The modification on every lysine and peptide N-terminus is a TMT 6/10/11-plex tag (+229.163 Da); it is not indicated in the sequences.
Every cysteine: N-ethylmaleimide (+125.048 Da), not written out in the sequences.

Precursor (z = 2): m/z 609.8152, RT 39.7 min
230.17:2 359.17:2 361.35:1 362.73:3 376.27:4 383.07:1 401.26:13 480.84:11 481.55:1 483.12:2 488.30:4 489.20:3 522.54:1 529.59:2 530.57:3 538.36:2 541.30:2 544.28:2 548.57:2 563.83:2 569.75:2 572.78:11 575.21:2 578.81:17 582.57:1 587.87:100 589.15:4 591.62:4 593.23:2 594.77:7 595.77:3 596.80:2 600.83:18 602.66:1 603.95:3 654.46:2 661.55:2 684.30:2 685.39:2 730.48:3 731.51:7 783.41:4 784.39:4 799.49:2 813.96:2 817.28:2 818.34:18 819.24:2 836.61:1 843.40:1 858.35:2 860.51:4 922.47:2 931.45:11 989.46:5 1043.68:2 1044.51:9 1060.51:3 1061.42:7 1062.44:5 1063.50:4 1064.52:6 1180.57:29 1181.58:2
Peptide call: MCNDLLR
Match probability: 95%
Alternatives: none
PTMs: only the fixed ones | Bonds covered: 4 of 6 | From protein: THO complex subunit 1 (Thoc1, Q8R3N6) | Protein's organism: Mus musculus | Neutral mass: 1217.616 Da | Residues whose order the peaks leave open: M1-C2, N3-D4
Identified fragments:
230.17 2 unassigned
359.17 2 unassigned
361.35 1 unassigned
362.73 3 unassigned
376.27 4 unassigned
383.07 1 unassigned
401.26 13 y3+
480.84 11 unassigned
481.55 1 unassigned
483.12 2 unassigned
488.30 4 unassigned
489.20 3 unassigned
522.54 1 unassigned
529.59 2 unassigned
530.57 3 unassigned
538.36 2 unassigned
541.30 2 unassigned
544.28 2 unassigned
548.57 2 unassigned
563.83 2 unassigned
569.75 2 unassigned
572.78 11 unassigned
575.21 2 unassigned
578.81 17 unassigned
582.57 1 unassigned
587.87 100 unassigned
589.15 4 b2+
591.62 4 unassigned
593.23 2 unassigned
594.77 7 unassigned
595.77 3 unassigned
596.80 2 unassigned
600.83 18 precursor-H2O++
602.66 1 unassigned
603.95 3 unassigned
654.46 2 unassigned
661.55 2 unassigned
684.30 2 unassigned
685.39 2 unassigned
730.48 3 unassigned
731.51 7 unassigned
783.41 4 unassigned
784.39 4 unassigned
799.49 2 unassigned
813.96 2 unassigned
817.28 2 unassigned
818.34 18 b4+
819.24 2 b4+ isotope
836.61 1 unassigned
843.40 1 unassigned
858.35 2 unassigned
860.51 4 unassigned
922.47 2 unassigned
931.45 11 b5+
989.46 5 unassigned
1043.68 2 unassigned
1044.51 9 b6+
1060.51 3 unassigned
1061.42 7 unassigned
1062.44 5 unassigned
1063.50 4 unassigned
1064.52 6 unassigned
1180.57 29 unassigned
1181.58 2 unassigned

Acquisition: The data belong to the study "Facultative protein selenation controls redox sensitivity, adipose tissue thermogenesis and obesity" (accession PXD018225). organism=Mus musculus. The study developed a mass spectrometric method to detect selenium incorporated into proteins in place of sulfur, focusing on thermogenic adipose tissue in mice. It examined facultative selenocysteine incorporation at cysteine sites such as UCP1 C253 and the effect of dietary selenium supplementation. Proteins were proteolysed with trypsin. Instrument used: LTQ Orbitrap Velos. Fragmentation used: CID. Low-resolution MS/MS; allow 0.5 m/z on fragment masses.